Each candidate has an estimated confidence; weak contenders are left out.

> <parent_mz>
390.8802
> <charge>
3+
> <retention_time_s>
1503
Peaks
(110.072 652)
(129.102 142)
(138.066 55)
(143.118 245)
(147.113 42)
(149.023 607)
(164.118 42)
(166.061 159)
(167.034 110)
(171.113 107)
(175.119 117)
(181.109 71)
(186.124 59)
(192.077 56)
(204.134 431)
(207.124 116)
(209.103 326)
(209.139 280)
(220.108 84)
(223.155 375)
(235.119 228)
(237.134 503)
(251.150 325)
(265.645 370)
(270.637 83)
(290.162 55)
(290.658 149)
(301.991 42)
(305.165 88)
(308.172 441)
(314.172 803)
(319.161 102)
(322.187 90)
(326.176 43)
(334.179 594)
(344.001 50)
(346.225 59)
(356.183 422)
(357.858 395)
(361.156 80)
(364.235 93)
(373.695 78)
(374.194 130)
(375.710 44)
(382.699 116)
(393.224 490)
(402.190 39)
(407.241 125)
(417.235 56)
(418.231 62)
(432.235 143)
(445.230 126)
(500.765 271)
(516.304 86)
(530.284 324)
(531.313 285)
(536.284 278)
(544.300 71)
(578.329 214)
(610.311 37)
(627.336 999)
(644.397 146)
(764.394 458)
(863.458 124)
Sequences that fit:
1. VAHVHPHAFR	99%
Calculated mass: 1169.6206 Da
Mass error: -1.6 ppm
Explained intensity: 66%
Protein match: Reticulon-4 receptor (RTN4R, Q9BZR6)
Observed mass: 1169.619 Da
Ions assigned:
mz,ion
110.072,imm. H
143.118,a2
171.113,b2
175.119,y1
181.109,internal-AH-CO
207.124,internal-HP-CO
209.103,internal-AH
209.139,internal-HV-CO
235.119,internal-HP
237.134,internal-HV
265.645,y4++
290.162,b3-H2O
308.172,b3
314.172,y5++
322.187,y2
334.179,y8+++
357.858,y9+++
374.194,internal-HVH
382.699,y6++
393.224,y3
407.241,b4
432.235,y7++
445.230,internal-AHVH
500.765,y8++
516.304,a5
530.284,y4
536.284,y9++
544.300,b5
610.311,y5-NH3
627.336,y5
764.394,y6
863.458,y7

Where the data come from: Species: Homo sapiens. The proteins underwent trypsin digestion. The method of fragmentation was HCD.